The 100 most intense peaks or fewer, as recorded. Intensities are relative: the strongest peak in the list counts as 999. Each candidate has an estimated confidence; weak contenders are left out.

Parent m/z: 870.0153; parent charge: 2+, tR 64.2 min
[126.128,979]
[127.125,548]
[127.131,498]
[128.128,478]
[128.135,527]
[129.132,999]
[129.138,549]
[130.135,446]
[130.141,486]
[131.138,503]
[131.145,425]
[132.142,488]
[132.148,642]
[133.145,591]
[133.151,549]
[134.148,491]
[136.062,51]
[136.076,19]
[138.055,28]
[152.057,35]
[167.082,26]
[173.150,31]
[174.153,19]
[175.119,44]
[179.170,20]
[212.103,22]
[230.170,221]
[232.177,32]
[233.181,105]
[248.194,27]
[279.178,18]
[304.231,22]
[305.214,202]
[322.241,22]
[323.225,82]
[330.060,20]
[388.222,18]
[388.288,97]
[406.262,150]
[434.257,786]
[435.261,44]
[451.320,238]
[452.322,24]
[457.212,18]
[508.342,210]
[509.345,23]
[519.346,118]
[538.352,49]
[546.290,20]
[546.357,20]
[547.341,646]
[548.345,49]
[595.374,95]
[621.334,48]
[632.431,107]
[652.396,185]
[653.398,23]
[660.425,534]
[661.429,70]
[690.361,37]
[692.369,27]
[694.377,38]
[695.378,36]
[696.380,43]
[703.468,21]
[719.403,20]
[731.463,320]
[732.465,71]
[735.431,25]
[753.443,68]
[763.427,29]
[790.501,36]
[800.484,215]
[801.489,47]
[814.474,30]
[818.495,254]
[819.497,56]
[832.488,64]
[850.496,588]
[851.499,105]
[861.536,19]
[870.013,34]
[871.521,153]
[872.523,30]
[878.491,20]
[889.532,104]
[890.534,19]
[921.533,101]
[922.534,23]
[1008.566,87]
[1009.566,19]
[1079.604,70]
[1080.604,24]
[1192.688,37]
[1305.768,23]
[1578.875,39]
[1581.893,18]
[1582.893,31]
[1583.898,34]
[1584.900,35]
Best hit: (tmtpro)-ELLASAPTGSGK(tmtpro) (0.99)
Chemical formula: C64[13C]14H133N15[15N]4O24
Calculated monoisotopic mass: 1738.0122 Da
Protein match: Probable ATP-dependent RNA helicase DDX52 (Ddx52, Q8K301)
Protein positions: 205-216
Species: Mus musculus
Precursor neutral mass: 1738.016 Da
Identified fragments: 129.132: reporter, 126.128: reporter, 434.257: b1, 547.341: b2, 132.148: reporter, 133.145: reporter, 850.496: y6, 129.138: reporter, 133.151: reporter, 127.125: reporter, 660.425: b3, 128.135: reporter, 131.138: reporter, 127.131: reporter, 134.148: reporter, 132.142: reporter, 130.141: reporter, 128.128: reporter, 130.135: reporter, 131.145: reporter, 731.463: b4, 818.495: b5, 451.320: y1, 800.484: b5-H2O, 508.342: y2, 305.214: tag ion, 652.396: y4, 406.262: a1, 519.346: a2, 632.431: a3, 851.499: y6 isotope, 889.532: b6, 921.533: y7, 595.374: y3, 1008.566: y8, 732.465: b4 isotope, 1079.604: y9, 661.429: b3 isotope, 753.443: y5, 832.488: y6-H2O, 819.497: b5 isotope, 548.345: b2 isotope, 801.489: b5-H2O isotope, 435.261: b1 isotope, 1192.688: y10, 790.501: a5, 870.013: precursor 2+, 735.431: y5-H2O, 1080.604: y9 isotope, 452.322: y1 isotope, 922.534: y7 isotope, 1305.768: y11, 653.398: y4 isotope, 509.345: y2 isotope, 703.468: a4, 890.534: b6 isotope, 1009.566: y8 isotope, 861.536: a6

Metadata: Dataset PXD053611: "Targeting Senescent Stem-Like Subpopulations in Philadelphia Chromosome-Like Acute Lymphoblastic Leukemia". Species: Mus musculus. Cells were lysed, digested, desalted and labelled with TMT16, then pooled. The pool was separated by high-pH HPLC into 40 fractions concatenated to 20. Phosphopeptides were enriched with TiO2 and analysed on a Q Exactive HF. Sample details: run type: fraction series; material: leukemia cells from xenograft; health: CRLF2-rearranged Ph-like B-cell acute lymphoblastic leukemia; treatment: ruxolitinib in vivo; extract: TiO2 phosphopeptide enrichment; mixed channels: ruxolitinib 0, 3, 7, 28, 56 days in two xenograft models; fraction: 16. The protease used was trypsin. The measurements used Q Exactive HF as the mass spectrometer and HCD for fragmentation.